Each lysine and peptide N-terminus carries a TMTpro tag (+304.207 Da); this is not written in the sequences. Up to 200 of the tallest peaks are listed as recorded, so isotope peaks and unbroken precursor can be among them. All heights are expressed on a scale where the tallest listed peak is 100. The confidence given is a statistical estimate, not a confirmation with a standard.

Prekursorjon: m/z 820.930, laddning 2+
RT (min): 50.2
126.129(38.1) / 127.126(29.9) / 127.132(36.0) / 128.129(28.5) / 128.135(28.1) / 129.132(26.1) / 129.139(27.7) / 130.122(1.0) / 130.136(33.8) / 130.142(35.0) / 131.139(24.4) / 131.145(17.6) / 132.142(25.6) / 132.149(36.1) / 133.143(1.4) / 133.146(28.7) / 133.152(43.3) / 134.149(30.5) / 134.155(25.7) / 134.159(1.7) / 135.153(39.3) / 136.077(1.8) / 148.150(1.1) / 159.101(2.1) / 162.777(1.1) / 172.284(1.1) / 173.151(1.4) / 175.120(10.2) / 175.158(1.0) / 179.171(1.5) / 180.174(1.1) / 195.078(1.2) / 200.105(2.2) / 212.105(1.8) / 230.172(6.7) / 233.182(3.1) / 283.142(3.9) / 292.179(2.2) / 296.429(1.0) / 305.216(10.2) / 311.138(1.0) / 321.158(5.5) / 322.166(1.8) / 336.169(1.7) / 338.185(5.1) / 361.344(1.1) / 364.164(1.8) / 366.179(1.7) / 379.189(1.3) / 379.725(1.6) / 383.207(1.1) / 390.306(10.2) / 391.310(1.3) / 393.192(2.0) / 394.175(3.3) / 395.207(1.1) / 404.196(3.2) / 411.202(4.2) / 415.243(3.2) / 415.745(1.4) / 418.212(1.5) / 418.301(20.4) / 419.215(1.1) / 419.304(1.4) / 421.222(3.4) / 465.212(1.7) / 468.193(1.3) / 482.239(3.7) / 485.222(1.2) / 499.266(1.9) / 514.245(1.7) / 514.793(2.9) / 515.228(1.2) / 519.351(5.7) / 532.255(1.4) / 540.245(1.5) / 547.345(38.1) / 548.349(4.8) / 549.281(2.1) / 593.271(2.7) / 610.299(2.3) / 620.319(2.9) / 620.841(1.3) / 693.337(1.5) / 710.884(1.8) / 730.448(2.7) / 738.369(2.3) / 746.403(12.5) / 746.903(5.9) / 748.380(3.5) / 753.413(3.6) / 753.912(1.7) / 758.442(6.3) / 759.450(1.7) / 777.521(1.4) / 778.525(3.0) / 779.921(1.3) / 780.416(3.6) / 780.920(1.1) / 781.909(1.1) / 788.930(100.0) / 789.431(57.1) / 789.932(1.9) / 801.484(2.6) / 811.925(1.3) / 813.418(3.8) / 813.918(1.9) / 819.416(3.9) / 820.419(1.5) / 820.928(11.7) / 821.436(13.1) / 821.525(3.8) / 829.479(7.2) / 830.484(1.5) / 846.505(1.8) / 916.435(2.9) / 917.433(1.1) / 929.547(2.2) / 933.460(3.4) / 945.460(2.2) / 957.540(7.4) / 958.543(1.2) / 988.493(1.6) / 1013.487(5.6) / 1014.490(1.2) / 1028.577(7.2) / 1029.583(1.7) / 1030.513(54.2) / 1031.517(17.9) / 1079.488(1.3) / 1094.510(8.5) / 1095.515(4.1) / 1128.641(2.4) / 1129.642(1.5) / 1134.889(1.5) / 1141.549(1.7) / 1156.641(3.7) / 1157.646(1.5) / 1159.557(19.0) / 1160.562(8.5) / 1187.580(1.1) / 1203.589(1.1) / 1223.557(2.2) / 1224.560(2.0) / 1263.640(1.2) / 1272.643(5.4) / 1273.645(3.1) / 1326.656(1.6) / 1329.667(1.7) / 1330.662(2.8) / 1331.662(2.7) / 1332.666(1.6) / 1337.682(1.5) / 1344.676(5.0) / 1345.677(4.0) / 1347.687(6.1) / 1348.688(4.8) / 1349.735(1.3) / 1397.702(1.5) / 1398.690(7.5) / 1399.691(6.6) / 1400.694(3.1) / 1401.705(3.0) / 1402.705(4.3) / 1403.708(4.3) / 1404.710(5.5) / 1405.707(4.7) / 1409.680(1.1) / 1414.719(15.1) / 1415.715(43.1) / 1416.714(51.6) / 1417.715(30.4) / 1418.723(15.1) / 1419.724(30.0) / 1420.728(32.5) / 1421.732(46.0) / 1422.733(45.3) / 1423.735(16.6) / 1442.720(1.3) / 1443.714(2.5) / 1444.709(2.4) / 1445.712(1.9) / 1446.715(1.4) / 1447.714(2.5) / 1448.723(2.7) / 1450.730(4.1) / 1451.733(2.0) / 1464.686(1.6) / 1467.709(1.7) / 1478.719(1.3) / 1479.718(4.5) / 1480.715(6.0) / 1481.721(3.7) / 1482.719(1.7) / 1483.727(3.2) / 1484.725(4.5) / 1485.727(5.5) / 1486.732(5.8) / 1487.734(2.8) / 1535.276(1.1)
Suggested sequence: LEPNAQAQM(+15.99)YR
Chance of being right: 99%
Modifications: oxidation on M9
Theoretical neutral mass: 1639.8313 Da
Source protein: AP-2 complex subunit alpha-1 (Ap2a1, P17426)
Position in protein: 945-955
Protein's organism: Mus musculus
Stretches of unproven order: P3-N4
Peak labels:
| m/z | ion |
|---|---|
| 126.129 | reporter ion |
| 127.126 | reporter ion |
| 127.132 | reporter ion |
| 128.129 | reporter ion |
| 128.135 | reporter ion |
| 129.132 | reporter ion |
| 129.139 | reporter ion |
| 130.136 | reporter ion |
| 130.142 | reporter ion |
| 131.139 | reporter ion |
| 131.145 | reporter ion |
| 132.142 | reporter ion |
| 132.149 | reporter ion |
| 133.143 | reporter ion |
| 133.146 | reporter ion |
| 133.152 | reporter ion |
| 134.149 | reporter ion |
| 134.155 | reporter ion |
| 134.159 | reporter ion |
| 135.153 | reporter ion |
| 136.077 | immonium Y |
| 175.120 | y(1) |
| 305.216 | whole tag |
| 321.158 | y(2)-NH3 |
| 338.185 | y(2) |
| 390.306 | a(1) |
| 391.310 | a(1) isotope |
| 418.301 | b(1) |
| 419.304 | b(1) isotope |
| 421.222 | y(3)-CH4SO |
| 468.193 | y(3)-NH3 |
| 485.222 | y(3) |
| 519.351 | a(2) |
| 547.345 | b(2) |
| 548.349 | b(2) isotope |
| 549.281 | y(4)-CH4SO |
| 620.319 | y(5)-CH4SO |
| 730.448 | a(4) |
| 748.380 | y(6)-CH4SO |
| 758.442 | b(4) |
| 759.450 | b(4) isotope |
| 788.930 | precursor-CH4SO++ |
| 789.431 | precursor-CH4SO++ isotope |
| 789.932 | precursor-CH4SO++ 2nd isotope |
| 801.484 | a(5) |
| 811.925 | precursor-H2O++ |
| 819.416 | y(7)-CH4SO |
| 820.419 | y(7)-CH4SO isotope |
| 820.928 | precursor++ |
| 821.436 | precursor++ isotope |
| 829.479 | b(5) |
| 830.484 | b(5) isotope |
| 929.547 | a(6) |
| 933.460 | y(8)-CH4SO |
| 957.540 | b(6) |
| 958.543 | b(6) isotope |
| 1028.577 | b(7) |
| 1029.583 | b(7) isotope |
| 1030.513 | y(9)-CH4SO |
| 1031.517 | y(9)-CH4SO isotope |
| 1094.510 | y(9) |
| 1095.515 | y(9) isotope |
| 1128.641 | a(8) |
| 1129.642 | a(8) isotope |
| 1156.641 | b(8) |
| 1157.646 | b(8) isotope |
| 1159.557 | y(10)-CH4SO |
| 1160.562 | y(10)-CH4SO isotope |
| 1223.557 | y(10) |
| 1224.560 | y(10) isotope |
| 1448.723 | b(10)-H2O |

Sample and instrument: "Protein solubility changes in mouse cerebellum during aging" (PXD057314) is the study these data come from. The sample is from Mus musculus. The study examines how protein solubility in mouse cerebellum changes with age, profiling soluble and insoluble (insolubilome) tissue fractions. Samples were pooled in one 18-plex TMT set, and each run is one basic pH reverse phase fraction of that pooled mix. Sample details: run type: fraction series; material: cerebellum; fraction: 54. Enzymatic digestion was performed using trypsin. The fragmentation method was HCD, and the measurements were made on Orbitrap Exploris 480.